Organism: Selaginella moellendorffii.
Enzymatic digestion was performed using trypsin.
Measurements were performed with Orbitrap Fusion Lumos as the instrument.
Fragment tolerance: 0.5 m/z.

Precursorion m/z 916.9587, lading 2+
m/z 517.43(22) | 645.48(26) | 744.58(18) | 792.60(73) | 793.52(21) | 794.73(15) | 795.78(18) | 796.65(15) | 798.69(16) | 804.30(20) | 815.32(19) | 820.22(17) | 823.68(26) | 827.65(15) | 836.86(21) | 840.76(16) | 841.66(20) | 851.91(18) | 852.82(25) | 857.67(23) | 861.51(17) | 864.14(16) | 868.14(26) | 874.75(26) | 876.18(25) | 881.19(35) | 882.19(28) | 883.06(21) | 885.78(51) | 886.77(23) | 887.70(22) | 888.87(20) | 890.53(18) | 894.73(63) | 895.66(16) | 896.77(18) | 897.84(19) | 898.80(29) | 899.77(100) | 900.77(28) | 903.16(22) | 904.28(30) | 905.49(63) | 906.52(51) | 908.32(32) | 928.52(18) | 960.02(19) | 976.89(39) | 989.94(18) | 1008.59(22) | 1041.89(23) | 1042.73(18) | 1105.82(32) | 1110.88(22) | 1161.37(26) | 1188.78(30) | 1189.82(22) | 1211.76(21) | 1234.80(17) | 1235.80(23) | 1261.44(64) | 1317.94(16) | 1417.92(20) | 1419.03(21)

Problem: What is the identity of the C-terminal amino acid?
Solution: Arginine, written R.

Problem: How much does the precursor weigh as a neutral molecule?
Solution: 1831.903 Da, where the mass equals 2 times (m/z − 1.00728).

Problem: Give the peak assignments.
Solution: y4 517.43, y5 +Q 645.48, y6 +M(+15.99) 792.60, y7 +L 905.49, y8 +A 976.89, y9 +E 1105.82, y10 +E 1234.80, y13++ +NEE 804.30, b7 857.67, b8 +A 928.52, b9 +L 1041.89, b10 +M(+15.99) 1188.78, b12 +QT 1417.92, precursor-H2O++ 908.32, y6 isotope 793.52, b9 isotope 1042.73, b10 isotope 1189.82, b12 isotope 1419.03

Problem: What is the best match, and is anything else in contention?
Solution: LLNEEEEALM(+15.99)QTLQR
P(correct): 99%